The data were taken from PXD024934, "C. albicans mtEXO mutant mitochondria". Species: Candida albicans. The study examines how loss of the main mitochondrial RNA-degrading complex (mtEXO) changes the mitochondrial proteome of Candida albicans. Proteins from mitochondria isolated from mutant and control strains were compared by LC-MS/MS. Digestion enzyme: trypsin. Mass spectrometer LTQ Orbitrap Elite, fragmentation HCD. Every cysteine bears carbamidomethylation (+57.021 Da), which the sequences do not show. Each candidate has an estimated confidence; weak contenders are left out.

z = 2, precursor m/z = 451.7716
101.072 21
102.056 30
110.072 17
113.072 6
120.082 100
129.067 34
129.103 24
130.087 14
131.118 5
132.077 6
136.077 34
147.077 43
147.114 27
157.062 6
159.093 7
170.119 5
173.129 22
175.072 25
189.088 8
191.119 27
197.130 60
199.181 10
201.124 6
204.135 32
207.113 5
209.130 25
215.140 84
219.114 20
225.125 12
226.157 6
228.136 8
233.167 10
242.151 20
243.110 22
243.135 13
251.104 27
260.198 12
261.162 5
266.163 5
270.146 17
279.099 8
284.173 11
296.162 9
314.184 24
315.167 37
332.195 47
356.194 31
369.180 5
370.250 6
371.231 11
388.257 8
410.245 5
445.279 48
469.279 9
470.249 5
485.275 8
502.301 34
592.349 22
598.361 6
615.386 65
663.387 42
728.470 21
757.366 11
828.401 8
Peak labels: y1 147.114 | y2 260.198 | y3 388.257 | y4 502.301 | y5 615.386 | y6 728.470 | b2 175.072 | y1-H2O 129.103 | y1-NH3 130.087 | y3-NH3 371.231 | y4-NH3 485.275 | y5-NH3 598.361 | b2-H2O 157.062 | b3-H2O 270.146 | a2 147.077 | int(LNQ) 356.194 | int(ILNQ) 469.279 | imm. Q 101.072
Sequence: SSILNQLK
Assignment confidence: firm
Other possibilities: none found
Mods: none; Calculated mass: 901.5233 Da; Error: +5.9 ppm; Explained intensity: 28%; Bonds covered: 6 of 7; Source protein: Sam51p (SAM51, A0A1D8PN01); Protein's organism: Candida albicans; Observed mass: 901.529 Da